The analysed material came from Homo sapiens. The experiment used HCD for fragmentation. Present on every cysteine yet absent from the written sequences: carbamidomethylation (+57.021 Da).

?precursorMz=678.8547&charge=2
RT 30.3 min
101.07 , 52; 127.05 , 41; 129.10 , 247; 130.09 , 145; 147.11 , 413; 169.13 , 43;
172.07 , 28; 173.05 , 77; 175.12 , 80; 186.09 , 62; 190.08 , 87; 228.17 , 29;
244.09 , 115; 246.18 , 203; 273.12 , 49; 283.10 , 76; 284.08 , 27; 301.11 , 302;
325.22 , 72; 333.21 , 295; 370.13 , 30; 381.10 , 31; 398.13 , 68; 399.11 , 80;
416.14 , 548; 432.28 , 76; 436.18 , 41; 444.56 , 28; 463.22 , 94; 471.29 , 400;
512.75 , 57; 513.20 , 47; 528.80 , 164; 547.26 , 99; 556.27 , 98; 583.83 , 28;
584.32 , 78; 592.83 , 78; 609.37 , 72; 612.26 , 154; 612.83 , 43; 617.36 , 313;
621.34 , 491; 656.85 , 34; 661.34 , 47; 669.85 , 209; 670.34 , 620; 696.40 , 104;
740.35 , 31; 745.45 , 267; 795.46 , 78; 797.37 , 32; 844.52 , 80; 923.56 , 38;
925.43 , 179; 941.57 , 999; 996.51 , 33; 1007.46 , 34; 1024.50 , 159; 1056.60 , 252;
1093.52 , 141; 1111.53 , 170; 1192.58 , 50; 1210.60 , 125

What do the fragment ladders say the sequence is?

Precursor: m/z 678.8547; charge: 2+; neutral mass: 1355.695 Da.

Reading from the C-terminal end, the y series starts at water plus a proton (19.018):
y1 147.11: +128.09 = K
y2 246.18: +99.07 = V
y3 333.21: +87.03 = S
y4 432.28: +99.07 = V
y6 617.36: +185.08 = maybe A + N, or G + Q; order not shown
y7 745.45: +128.09 = K
y8 844.52: +99.07 = V
y9 941.57: +97.05 = P
y10 1056.60: +115.03 = D
From the last y ion to the whole peptide (MH+): 300.10 = an unassigned stretch

Starting from a proton (1.007), the b series reads from the N-terminus:
b2 173.05: +172.04 = maybe D + G; order not shown
b3 301.11: +128.06 = Q
b4 416.14: +115.03 = D
b5 513.20: +97.06 = P
b6 612.26: +99.06 = V
b7 740.35: +128.09 = K
b8 797.37: +57.02 = G
b9 925.43: +128.06 = Q
b10 1024.50: +99.07 = V
b11 1111.53: +87.03 = S
b12 1210.60: +99.07 = V
From the last b ion up to MH+ less water: 128.09 = K

Result: (172.04 Da)QDPVKGQVSVK, incomplete where a mass is shown.

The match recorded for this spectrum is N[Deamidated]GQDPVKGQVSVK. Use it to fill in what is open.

172.04: N[Deamidated]G, 172.048 by calculation
The whole peptide comes to 1355.704 Da, against 1355.695 measured.

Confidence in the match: 0.99
Assigned peaks: 101.07 Imm-Q; 129.10 y1-H2O; 130.09 y1-NH3; 147.11 y1; 173.05 b2; 186.09 internal-GQ; 228.17 y2-H2O; 244.09 internal-QD; 246.18 y2; 273.12 a3; 283.10 b3-H2O; 284.08 b3-NH3; 301.11 b3; 325.22 internal-PVK; 333.21 y3; 398.13 b4-H2O; 399.11 b4-NH3; 416.14 b4; 432.28 y4; 463.22 b9++; 471.29 y9++; 512.75 b10++; 513.20 b5; 528.80 y10++; 547.26 b11-H2O++; 556.27 b11++; 583.83 y11-H2O++; 584.32 y11-NH3++; 592.83 y11++; 609.37 internal-PVKGQV; 612.26 b6; 612.83 y12-NH3++; 617.36 y6; 621.34 y12++; 669.85 precursor-H2O++; 670.34 precursor-NH3++; 740.35 b7; 745.45 y7; 797.37 b8; 844.52 y8; 923.56 y9-H2O; 925.43 b9; 941.57 y9; 996.51 a10; 1024.50 b10; 1056.60 y10; 1093.52 b11-H2O; 1111.53 b11; 1192.58 b12-H2O; 1210.60 b12